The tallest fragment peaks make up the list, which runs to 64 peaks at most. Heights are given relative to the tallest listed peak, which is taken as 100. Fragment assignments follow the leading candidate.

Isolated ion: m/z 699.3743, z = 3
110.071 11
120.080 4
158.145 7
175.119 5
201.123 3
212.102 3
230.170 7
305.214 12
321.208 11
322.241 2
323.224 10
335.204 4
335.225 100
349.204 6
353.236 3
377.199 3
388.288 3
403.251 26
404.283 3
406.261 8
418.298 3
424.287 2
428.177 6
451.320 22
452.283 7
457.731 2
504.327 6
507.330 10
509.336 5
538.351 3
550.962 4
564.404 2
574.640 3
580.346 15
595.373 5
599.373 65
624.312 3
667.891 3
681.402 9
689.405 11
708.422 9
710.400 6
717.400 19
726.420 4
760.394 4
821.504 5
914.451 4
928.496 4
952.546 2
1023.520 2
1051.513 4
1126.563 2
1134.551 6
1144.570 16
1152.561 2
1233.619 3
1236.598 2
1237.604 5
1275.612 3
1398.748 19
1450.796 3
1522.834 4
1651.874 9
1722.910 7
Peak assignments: {"y(1)": 451.320, "y(3)": 708.422, "y(4)": 821.504, "y(5)": 952.546, "b(1)": 452.283, "b(2)": 580.346, "b(3)": 717.400, "b(5)": 928.496, "b(7)": 1144.570, "b(8)": 1275.612, "b(7)-H2O": 1126.563, "a(1)": 424.287, "a(3)": 689.405, "internal PNTD": 428.177, "H immonium": 110.071, "F immonium": 120.080, "tag ion": 305.214}
ID: [+304.2071]-FQHPNTDMLQEK[+304.2071]
Confidence: very strong
Mods: a TMTpro tag on the N-terminus and a TMTpro tag on K12
Error: -0.3 ppm
Matched intensity: 27%
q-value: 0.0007
Source protein: Caveolae-associated protein 2 (Cavin2, Q63918)
Position in protein: 11-22
Protein's organism: Mus musculus
Measured neutral mass: 2095.101 Da

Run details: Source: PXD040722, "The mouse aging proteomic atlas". The biological source of the sample is Mus musculus. Sample conditions: strain: C57BL/6J; genotype: wild type; mixed in run: ages 6, 15, 24 and 30 months. Proteins were cut into peptides with trypsin. Data were collected on Orbitrap Fusion Lumos.